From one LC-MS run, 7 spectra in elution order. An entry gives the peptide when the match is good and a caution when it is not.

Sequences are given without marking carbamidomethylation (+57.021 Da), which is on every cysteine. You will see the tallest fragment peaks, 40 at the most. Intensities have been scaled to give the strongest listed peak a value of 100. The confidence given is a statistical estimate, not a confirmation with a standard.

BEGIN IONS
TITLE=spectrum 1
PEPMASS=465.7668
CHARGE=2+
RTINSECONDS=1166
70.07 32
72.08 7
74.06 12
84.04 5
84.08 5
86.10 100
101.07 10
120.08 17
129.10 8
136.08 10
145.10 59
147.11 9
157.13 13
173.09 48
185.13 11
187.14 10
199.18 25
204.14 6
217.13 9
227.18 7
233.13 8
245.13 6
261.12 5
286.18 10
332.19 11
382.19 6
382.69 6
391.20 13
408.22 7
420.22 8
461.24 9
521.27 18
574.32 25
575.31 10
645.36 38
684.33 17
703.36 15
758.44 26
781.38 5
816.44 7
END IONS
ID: TALALENAK
Assignment confidence: 99%
Intensity explained: 60%
Observed mass: 929.519 Da
Order not fixed by the main ion series: T1-A2, N7-A8
Fragment assignments:
- Imm-L/I, 86.10
- a2+, 145.10
- b2+, 173.09
- y6+, 645.36
- y7+, 758.44
- y5+, 574.32
- internal AL-CO, 157.13
- a1+, 74.06
- y3+, 332.19
- internal AL, 185.13
- b3+, 286.18
- y1+, 147.11
- y4+, 461.24
- y1-H2O+, 129.10
- Imm-E-H2O, 84.04
- Imm-K-NH3, 84.08
Likely interfering peptide: FPYTGSTR, 2+, precursor 464.73. Ions: b2+ 245.13, y4+ 420.22, y5+ 521.27, y6+ 684.33, y7+ 781.38

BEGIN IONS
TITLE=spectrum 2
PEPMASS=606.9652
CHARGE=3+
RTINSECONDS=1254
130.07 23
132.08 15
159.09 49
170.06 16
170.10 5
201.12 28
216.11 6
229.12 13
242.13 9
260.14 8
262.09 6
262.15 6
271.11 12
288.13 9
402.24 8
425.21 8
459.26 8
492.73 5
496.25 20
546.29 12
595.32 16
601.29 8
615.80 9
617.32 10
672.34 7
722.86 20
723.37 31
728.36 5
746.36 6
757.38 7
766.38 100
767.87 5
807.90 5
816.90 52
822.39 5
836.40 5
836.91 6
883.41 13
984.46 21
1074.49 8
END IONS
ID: WTSTLRPACEASGPGTK
Assignment confidence: 99%
Intensity explained: 60%
Observed mass: 1817.874 Da
Order not fixed by the main ion series: P7-C9, P14-K17
Fragment assignments:
- y15++, 766.38
- y16++, 816.90
- Imm-W, 159.09
- y14++ M+1, 723.37
- y14++, 722.86
- y6+, 546.29
- y7+, 617.32
- b2+, 288.13
- y12++, 615.80
- y11+, 1074.49
- a2+, 260.14
- parent-NH3+++, 601.29
- y4+, 402.24
- y5+, 459.26
- y13++, 672.34
- y15-H2O++, 757.38
- y8+, 746.36
- y16-H2O++, 807.90
- b6-NH3+, 728.36
Likely interfering peptide: DITCQVAYSR, 2+, precursor 606.79. Ions: b2+ 229.12, y2+ 262.15, y3+ 425.21, y4+ 496.25, y5+ 595.32, y7+ 883.41, y8+ 984.46

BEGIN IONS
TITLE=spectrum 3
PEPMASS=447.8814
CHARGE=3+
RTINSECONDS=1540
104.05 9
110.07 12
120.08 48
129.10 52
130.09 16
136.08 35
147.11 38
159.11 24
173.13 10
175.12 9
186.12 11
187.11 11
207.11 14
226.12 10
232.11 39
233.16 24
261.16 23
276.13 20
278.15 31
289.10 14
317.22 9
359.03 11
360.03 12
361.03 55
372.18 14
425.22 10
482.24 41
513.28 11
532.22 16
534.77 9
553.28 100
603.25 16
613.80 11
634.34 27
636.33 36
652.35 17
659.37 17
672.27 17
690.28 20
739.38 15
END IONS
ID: DKCGAASVAGFMK
Assignment confidence: 99%
Intensity explained: 59%
Observed mass: 1340.622 Da
Order not fixed by the main ion series: K2-A5
Fragment assignments:
- y5+, 553.28
- y1-H2O+, 129.10
- Imm-F, 120.08
- y4+, 482.24
- y1+, 147.11
- y2+, 278.15
- internal SV-CO, 159.11
- b7+, 690.28
- internal AGF, 276.13
- y6+, 652.35
- b7-H2O+, 672.27
- b5+, 532.22
- y1-NH3+, 130.09
- b6+, 603.25
- y7+, 739.38
- internal CGA, 289.10
- y12++, 613.80
- internal SV, 187.11
- y3+, 425.22
- b2-H2O+, 226.12
- Imm-M, 104.05

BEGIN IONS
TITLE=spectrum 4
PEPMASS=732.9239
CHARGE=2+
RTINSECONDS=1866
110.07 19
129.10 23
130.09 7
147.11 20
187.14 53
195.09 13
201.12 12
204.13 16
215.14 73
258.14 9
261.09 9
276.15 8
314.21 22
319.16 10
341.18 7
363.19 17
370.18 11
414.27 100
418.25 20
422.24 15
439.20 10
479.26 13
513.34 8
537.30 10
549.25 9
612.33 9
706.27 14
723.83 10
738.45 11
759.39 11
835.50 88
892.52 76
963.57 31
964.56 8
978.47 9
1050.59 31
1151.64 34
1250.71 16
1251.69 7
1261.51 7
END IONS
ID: TIVTSAGPPGAVPGLK
Assignment confidence: 99%
Intensity explained: 76%
Observed mass: 1463.833 Da
Order not fixed by the main ion series: T1-I2, P9-A11, P13-L15
Fragment assignments:
- y4+, 414.27
- y9+, 835.50
- y10+, 892.52
- b2+, 215.14
- a2+, 187.14
- y13+, 1151.64
- y11+, 963.57
- y12+, 1050.59
- y1-H2O+, 129.10
- b3+, 314.21
- y9++, 418.25
- y1+, 147.11
- y14+, 1250.71
- internal PPGAV, 422.24
- internal PGAVPG, 479.26
- internal VT, 201.12
- y8+, 738.45
- b7-H2O+, 612.33
- y5+, 513.34
- y1-NH3+, 130.09

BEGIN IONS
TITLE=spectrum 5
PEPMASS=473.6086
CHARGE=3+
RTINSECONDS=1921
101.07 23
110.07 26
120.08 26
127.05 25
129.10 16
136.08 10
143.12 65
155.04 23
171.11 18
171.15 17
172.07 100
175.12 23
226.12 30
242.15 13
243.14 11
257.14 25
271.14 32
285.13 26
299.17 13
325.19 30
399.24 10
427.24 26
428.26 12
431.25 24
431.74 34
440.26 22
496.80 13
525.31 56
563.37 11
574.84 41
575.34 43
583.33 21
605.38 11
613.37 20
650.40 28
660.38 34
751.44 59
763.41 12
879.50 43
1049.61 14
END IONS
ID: unknown
Observed mass: 1417.804 Da

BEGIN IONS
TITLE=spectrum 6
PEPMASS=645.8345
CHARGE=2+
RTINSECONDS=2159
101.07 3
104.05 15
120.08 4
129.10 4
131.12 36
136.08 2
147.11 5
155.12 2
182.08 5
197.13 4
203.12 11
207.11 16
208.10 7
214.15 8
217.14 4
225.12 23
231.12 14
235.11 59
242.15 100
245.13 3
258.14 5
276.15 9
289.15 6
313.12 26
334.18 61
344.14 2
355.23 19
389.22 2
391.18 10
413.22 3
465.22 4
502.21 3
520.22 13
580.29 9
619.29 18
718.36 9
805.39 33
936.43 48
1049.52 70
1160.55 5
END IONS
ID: LQIMSVVEDEK
Assignment confidence: 99%
Intensity explained: 61%
Observed mass: 1289.654 Da
Order not fixed by the main ion series: L1-Q2
Fragment assignments:
- b2+, 242.15
- y9+, 1049.52
- y8+, 936.43
- y7+, 805.39
- b2-NH3+, 225.12
- b3+, 355.23
- y5+, 619.29
- Imm-M, 104.05
- y4+, 520.22
- y3+, 391.18
- y2+, 276.15
- y10-H2O++, 580.29
- y6+, 718.36
- a2+, 214.15
- y10-NH3+, 1160.55
- y2-H2O+, 258.14
- y1+, 147.11
- internal IM-CO, 217.14
- y1-H2O+, 129.10
- internal IM, 245.13
- y4-H2O+, 502.21
- Imm-Q, 101.07
- internal VED, 344.14

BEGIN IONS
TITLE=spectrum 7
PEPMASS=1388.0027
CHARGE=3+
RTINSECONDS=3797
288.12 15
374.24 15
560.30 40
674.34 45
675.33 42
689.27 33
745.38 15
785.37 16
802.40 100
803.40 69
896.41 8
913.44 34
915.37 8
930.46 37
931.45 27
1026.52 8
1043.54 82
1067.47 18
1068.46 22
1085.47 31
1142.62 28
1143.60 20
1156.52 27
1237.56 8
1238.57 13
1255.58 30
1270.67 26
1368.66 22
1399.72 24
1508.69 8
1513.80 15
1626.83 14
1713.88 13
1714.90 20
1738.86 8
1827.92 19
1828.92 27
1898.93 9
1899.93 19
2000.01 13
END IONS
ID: TDAATNDPEGIAVLGTLYCEATANSNLEQVLQGANGEQVK
Assignment confidence: 99%
Intensity explained: 80%
Observed mass: 4160.986 Da
Order not fixed by the main ion series: T1-A3, A4-D7, P8-E9, G10-I11, G15-A21, N26-L27, G36-E37, Q38-K40
Fragment assignments:
- y8+, 802.40
- y10+, 1043.54
- y6+, 674.34
- y5+, 560.30
- y9+, 930.46
- y9-NH3+, 913.44
- b7+, 689.27
- b11+, 1085.47
- b13+, 1255.58
- y11+, 1142.62
- b12+, 1156.52
- y17+ M+1, 1828.92
- y12+, 1270.67
- y13+, 1399.72
- b14+, 1368.66
- b11-NH3+, 1068.46
- y17+, 1827.92
- y18+ M+1, 1899.93
- b11-H2O+, 1067.47
- y8-NH3+, 785.37
- y3+, 374.24
- b3+, 288.12
- y7+, 745.38
- y15+, 1626.83
- y16+, 1713.88
- b13-NH3+, 1238.57
- y19+, 2000.01
- y18+, 1898.93
- b9+, 915.37
- b13-H2O+, 1237.56
- y10-NH3+, 1026.52
- b16-H2O+, 1508.69

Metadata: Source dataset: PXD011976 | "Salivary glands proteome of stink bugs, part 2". The sample is from Nezara viridula. Sample details: material: salivary glands; sex and stage: mature female; extract: soluble protein extract, trypsin digest. For digestion, trypsin was used. Note that the instrument was Q Exactive Plus.